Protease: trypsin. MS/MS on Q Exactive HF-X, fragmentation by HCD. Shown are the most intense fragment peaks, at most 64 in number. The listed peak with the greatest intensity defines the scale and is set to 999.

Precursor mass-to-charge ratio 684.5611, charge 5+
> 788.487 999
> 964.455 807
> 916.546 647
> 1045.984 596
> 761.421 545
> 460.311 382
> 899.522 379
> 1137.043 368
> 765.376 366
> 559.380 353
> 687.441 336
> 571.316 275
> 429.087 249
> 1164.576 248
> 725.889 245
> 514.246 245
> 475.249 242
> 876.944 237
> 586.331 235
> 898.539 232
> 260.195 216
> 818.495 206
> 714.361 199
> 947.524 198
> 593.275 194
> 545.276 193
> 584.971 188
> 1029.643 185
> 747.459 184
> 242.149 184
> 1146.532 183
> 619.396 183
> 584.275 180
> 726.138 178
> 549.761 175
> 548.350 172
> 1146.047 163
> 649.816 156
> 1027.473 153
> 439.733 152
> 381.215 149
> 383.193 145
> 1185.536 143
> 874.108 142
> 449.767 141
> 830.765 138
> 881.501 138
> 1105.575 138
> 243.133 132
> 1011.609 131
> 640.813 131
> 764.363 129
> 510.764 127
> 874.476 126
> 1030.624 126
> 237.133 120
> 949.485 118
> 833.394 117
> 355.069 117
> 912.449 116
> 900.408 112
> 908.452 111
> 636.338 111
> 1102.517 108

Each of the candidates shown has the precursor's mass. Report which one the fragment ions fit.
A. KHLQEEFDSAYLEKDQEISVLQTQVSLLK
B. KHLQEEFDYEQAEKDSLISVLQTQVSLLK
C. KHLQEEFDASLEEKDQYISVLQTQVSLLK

Candidate C, KHLQEEFDASLEEKDQYISVLQTQVSLLK. The matched b and y ions number 19 for A, 17 for B and 23 for C.

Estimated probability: 0.99
Annotated peaks:
242.149  internal LQ
243.133  internal LE
260.195  y2
383.193  b6++
449.767  y8-H2O++
460.311  y4
514.246  b8++
549.761  b9++
559.380  y5
584.275  b10-H2O++
593.275  b10++
636.338  b5
640.813  b11-H2O++
649.816  b11++
687.441  y6
764.363  b19+++
765.376  b6
788.487  y7
898.539  y8-H2O
899.522  y8-NH3
900.408  b15++
912.449  b7
916.546  y8
964.455  b16++
1011.609  y9-H2O
1027.473  b8
1029.643  y9
1045.984  b17++
1102.517  b18++
1137.043  b19-H2O++
1146.047  b19++
1185.536  b10